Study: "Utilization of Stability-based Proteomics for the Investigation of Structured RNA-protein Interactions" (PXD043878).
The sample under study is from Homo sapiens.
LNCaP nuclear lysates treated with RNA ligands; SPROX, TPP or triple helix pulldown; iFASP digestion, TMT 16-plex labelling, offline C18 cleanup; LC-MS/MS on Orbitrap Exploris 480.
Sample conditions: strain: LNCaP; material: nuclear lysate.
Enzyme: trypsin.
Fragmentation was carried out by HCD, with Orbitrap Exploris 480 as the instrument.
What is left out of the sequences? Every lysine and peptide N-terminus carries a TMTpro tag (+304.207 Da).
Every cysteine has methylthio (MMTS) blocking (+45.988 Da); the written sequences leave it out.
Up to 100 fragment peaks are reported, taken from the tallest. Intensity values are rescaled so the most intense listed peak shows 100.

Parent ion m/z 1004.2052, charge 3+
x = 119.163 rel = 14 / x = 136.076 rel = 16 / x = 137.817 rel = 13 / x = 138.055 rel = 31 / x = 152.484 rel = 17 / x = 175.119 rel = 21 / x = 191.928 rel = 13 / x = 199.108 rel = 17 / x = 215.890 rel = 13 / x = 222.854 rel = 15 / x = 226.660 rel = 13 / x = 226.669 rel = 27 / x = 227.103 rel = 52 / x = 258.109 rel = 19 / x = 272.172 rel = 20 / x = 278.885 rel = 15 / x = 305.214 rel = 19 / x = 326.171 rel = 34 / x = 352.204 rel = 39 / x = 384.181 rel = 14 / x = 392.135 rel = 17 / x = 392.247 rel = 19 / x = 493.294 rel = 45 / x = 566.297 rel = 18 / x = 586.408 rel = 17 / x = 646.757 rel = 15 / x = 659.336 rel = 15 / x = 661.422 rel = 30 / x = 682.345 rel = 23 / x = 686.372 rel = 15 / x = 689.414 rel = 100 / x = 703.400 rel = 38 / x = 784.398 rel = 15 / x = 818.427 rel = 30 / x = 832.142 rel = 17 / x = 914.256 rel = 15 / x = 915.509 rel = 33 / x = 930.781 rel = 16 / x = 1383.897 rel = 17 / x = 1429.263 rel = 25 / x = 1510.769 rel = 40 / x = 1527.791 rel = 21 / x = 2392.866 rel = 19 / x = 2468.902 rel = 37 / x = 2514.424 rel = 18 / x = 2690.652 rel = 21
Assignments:
m/z 175.119: y1
m/z 272.172: y2
m/z 703.400: y5
m/z 352.204: y5++
m/z 818.427: y6
m/z 659.336: y11++
m/z 1527.791: y13
m/z 392.247: b1
m/z 493.294: b2
m/z 689.414: b4
m/z 915.509: b6
m/z 686.372: y5-NH3
m/z 1510.769: y13-NH3
m/z 661.422: a4
m/z 326.171: int. VPE
m/z 682.345: int. PEVVQE
m/z 305.214: cleaved tag
Suggested sequence: STPVPEVVQELPLTSPVDDFRQPR
Certainty: high
Modified residues: only the fixed ones
Monoisotopic mass: 3009.6096 Da
Precursor error: -5.3 ppm
Bond coverage: 10 of 23
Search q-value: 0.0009
Species: Homo sapiens
Residues the ladder does not order: P3-V4, P5-E6, V7-L11, P12-L13, T14-D18, F20-Q22